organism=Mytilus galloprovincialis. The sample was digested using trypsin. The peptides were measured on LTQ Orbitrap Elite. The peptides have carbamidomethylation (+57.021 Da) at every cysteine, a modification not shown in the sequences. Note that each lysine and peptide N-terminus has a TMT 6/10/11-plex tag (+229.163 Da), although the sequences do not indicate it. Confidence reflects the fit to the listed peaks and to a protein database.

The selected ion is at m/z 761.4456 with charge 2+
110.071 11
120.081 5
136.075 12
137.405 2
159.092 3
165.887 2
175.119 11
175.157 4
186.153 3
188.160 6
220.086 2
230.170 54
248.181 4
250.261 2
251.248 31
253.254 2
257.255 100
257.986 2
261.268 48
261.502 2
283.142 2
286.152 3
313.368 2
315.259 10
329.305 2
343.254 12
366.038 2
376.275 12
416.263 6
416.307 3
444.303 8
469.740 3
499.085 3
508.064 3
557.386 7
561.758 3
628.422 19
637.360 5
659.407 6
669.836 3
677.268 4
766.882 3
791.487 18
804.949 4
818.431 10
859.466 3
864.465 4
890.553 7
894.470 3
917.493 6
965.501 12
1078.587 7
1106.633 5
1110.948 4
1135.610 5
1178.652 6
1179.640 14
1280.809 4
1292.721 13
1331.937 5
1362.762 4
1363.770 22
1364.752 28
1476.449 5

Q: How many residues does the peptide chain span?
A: A total of 11 residues.

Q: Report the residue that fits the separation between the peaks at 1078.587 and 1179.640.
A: That is a gap of 101.053, so it matches threonine (T) (residue mass 101.048).

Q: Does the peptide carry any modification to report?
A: No modifications to list.

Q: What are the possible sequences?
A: LTIAYVSELQR [99%]

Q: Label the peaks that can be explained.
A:
whole tag 230.17
b4 628.42
b5 791.49
y10 1179.64
b1 343.25
y8 965.50
Y immonium 136.08
y1 175.12
a1 315.26
b2 444.30
y9 1078.59
b6 890.55
b3 557.39
y3 416.26
b8 1106.63
y7 894.47
a2 416.31
y2-NH3 286.15